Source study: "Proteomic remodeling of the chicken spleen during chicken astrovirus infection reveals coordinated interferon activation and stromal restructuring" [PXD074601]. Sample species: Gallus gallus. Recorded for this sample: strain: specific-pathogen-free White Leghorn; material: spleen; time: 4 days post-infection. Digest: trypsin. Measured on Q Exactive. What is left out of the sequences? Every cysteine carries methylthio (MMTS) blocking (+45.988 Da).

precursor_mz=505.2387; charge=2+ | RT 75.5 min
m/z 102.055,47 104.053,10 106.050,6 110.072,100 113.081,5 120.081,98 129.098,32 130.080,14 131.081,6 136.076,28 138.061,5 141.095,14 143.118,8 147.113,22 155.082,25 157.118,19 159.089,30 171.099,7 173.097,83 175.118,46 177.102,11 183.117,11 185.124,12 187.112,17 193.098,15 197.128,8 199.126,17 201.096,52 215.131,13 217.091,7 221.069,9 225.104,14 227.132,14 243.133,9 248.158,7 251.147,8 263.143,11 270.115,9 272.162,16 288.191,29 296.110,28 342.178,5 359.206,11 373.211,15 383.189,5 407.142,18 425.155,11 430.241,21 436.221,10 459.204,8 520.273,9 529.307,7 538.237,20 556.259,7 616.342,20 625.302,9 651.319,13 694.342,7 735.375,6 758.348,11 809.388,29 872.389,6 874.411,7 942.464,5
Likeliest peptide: AESALLECK
Estimated probability: 0.90
Modifications: only the fixed ones
Precursor mass error: +0.8 ppm
Explained intensity: 16%
Backbone bonds with an ion: 6 of 8
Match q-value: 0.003
Source protein: Nucleoprotein TPR (TPR, A0A8V0ZIK0)
Marked peaks: 102.06 is immonium E | 809.39 is y7+ | 296.11 is y2+ | 147.11 is y1+ | 538.24 is y4+ | 407.14 is y3-H2O+ | 651.32 is y5+ | 425.16 is y3+